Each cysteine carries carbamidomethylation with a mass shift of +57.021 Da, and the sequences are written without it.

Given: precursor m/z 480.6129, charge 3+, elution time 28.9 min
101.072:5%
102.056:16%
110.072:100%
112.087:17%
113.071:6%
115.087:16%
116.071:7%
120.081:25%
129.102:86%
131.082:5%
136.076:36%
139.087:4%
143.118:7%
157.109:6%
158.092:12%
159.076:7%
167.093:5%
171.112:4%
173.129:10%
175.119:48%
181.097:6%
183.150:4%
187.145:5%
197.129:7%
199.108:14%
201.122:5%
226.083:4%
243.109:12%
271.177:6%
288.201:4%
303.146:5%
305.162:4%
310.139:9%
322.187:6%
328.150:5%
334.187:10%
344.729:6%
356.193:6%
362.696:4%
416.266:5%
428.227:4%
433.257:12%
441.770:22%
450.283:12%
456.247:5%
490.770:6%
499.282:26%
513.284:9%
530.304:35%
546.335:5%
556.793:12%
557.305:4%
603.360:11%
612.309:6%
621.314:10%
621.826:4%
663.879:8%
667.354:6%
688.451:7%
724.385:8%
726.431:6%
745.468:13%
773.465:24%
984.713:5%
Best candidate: LYRLGLGHNQIR
Conf.: 0.99
Molecular formula: C64H106N22O16 | Matched intensity: 51% | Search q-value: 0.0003 | Protein: Biglycan (Bgn, P47853) | Position in protein: 256-267 | Observed mass: 1438.817 Da | Order taken from the database: Y2-R3
Peak annotations: 110.07 -> imm. H, 175.12 -> y1, 136.08 -> imm. Y, 530.30 -> y4, 773.47 -> b7, 112.09 -> imm. R-NH3, 745.47 -> a7, 243.11 -> internal-NQ, 158.09 -> y1-NH3, 433.26 -> b3, 603.36 -> b5, 334.19 -> y5 2+, 513.28 -> y4-NH3, 663.88 -> y11 2+, 724.39 -> y6, 143.12 -> internal-LG-CO, 356.19 -> internal-NQI, 157.11 -> y1-H2O, 271.18 -> y2-NH3, 667.35 -> y5, 416.27 -> y3, 101.07 -> imm. Q, 546.34 -> b4, 288.20 -> y2, 362.70 -> y6 2+, 171.11 -> internal-LG

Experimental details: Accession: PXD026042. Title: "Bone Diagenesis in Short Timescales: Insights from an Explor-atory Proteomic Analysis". Sample species: Rattus rattus. Experimental condition: material: limb bone; extract: acid-insoluble guanidine hydrochloride extract. Protein digestion was performed with trypsin. The instrument was Q Exactive HF.